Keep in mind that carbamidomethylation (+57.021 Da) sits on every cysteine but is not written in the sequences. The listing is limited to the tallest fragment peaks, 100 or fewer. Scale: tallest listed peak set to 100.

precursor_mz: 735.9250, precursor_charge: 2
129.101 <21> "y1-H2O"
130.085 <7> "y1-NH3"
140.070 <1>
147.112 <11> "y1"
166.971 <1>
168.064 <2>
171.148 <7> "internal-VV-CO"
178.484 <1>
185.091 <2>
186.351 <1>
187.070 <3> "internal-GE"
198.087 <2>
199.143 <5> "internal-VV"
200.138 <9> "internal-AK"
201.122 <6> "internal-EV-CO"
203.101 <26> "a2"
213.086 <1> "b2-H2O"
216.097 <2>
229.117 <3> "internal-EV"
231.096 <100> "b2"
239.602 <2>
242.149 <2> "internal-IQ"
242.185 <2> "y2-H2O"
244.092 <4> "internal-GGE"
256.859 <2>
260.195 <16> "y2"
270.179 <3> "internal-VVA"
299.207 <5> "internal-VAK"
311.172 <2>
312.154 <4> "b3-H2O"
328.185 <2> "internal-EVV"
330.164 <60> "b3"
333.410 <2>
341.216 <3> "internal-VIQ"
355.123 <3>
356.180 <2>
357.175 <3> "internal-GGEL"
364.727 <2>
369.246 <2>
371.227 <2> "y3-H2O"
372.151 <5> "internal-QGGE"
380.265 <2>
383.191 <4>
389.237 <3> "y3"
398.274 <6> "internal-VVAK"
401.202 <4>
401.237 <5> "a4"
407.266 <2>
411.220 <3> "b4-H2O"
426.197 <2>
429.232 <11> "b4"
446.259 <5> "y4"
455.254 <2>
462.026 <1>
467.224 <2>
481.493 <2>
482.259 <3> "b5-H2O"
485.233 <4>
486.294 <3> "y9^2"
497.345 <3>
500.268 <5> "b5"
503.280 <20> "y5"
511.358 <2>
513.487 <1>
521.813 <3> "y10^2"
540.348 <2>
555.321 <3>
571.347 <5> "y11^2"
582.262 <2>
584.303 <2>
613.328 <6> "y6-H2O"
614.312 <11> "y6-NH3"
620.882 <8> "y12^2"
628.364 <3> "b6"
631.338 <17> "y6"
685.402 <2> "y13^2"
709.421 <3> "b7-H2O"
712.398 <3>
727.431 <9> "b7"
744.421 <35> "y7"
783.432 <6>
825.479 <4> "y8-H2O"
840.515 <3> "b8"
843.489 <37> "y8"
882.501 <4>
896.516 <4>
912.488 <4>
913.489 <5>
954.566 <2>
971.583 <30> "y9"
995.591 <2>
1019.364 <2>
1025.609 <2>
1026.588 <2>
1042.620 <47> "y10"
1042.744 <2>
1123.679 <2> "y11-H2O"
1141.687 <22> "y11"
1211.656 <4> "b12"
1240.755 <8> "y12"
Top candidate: TEVVAKVIQGGELK
Probability correct: 0.99
Formula: C65H115N17O21 | Monoisotopic mass: 1469.8453 Da | Precursor error: -6.7 ppm | Intensity explained: 86% | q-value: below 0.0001 | Source protein: Pyruvate kinase (Fjoh_1141, A5FKV1) | Taxon: Flavobacterium johnsoniae | Residues the ladder does not order: none

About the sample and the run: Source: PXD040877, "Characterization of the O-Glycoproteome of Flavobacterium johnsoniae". The sample comes from Flavobacterium johnsoniae UW101. Sample conditions: strain: UW101; material: soluble fraction; extract: SDS-PAGE gel bands, trypsin digest. Protein cleavage by trypsin. The peptides were measured on Orbitrap Fusion Lumos.